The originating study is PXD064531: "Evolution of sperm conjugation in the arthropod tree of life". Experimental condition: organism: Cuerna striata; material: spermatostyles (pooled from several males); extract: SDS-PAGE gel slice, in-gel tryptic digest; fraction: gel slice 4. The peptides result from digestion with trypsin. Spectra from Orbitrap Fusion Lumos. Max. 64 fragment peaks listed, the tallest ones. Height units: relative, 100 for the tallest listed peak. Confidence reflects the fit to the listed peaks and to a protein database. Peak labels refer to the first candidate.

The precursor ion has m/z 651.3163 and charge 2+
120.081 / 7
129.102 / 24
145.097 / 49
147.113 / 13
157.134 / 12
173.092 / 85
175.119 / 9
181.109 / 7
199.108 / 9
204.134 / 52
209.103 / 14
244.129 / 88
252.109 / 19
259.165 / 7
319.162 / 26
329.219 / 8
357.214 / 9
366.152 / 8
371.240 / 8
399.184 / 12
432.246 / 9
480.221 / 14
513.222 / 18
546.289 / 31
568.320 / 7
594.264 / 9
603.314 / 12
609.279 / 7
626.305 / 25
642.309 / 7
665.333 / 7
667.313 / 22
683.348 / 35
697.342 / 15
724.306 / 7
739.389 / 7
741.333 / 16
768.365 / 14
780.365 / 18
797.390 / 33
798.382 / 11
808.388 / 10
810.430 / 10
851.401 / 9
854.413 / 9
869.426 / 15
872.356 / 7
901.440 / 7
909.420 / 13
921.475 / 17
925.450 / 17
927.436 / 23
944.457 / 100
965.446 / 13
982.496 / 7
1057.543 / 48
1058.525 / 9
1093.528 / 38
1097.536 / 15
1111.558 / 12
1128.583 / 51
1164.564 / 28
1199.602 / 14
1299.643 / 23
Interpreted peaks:
m/z 175.12: y1
m/z 808.39: y7
m/z 921.48: y8
m/z 1093.53: y10
m/z 1164.56: y11
m/z 209.10: b2
m/z 181.11: a2
m/z 642.31: precursor-H2O²⁺
First choice: HAGDLGNIYADR (prob. 0.90)
Elemental formula: C55H84N18O19
Precursor error: +1.6 ppm
Bond coverage: 5 of 11
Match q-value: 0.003
Precursor neutral mass: 1300.618 Da
Order taken from the database: G3-D4, G6-D11